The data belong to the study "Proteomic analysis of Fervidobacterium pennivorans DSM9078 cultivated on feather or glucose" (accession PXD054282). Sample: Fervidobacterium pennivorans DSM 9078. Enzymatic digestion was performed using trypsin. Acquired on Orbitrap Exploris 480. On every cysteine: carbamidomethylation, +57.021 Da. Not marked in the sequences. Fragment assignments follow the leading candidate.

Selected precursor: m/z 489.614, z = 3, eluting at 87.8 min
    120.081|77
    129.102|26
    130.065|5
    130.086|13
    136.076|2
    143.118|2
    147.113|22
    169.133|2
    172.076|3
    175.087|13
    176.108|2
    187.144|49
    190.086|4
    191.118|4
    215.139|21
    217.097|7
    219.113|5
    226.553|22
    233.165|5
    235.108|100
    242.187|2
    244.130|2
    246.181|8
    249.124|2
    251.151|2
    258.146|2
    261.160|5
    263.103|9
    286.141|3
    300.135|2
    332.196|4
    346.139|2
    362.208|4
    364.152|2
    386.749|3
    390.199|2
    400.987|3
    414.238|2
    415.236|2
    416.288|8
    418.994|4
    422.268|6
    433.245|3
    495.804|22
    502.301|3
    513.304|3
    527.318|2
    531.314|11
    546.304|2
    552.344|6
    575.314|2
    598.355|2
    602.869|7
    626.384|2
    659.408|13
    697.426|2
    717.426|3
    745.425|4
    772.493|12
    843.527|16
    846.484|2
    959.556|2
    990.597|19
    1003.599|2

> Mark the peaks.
{"imm(F)": 120.08, "y1-H2O": 129.10, "y1-NH3": 130.09, "y1": 147.11, "TL-CO internal": 187.14, "FA-CO internal": 191.12, "TL internal": 215.14, "FA internal": 219.11, "LF-CO internal": 233.17, "a2": 235.11, "LK internal": 242.19, "KD internal": 244.13, "y2": 246.18, "FT internal": 249.12, "LF internal": 261.16, "b2": 263.10, "DGI internal": 286.14, "LFA internal": 332.20, "b3-H2O": 346.14, "FTL internal": 362.21, "b3": 364.15, "y7++": 386.75, "LKDG internal": 414.24, "y4": 416.29, "y8++": 422.27, "TLFA internal": 433.25, "y9++": 495.80, "y5-H2O": 513.30, "y5": 531.31, "y10++": 552.34, "y11++": 602.87, "y6": 659.41, "y7": 772.49, "y8": 843.53, "y9": 990.60}

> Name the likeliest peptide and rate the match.
DFTLFALKDGIVK
Confidence in the match: 99%
Not ruled out: none close

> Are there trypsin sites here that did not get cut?
1 left uncut: after K8.

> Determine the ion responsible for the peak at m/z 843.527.
m/z: 843.527 | Ion: y8 | Description: the last 8 residues (ALKDGIVK), charge 1+

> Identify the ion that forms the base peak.
The identity of the m/z 235.108 peak is a2: the first 2 residues (DF), charge 1+, minus CO.

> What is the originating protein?
Large ribosomal subunit protein bL27 (Ferpe_0093, H9U9R2), residues 62 to 74.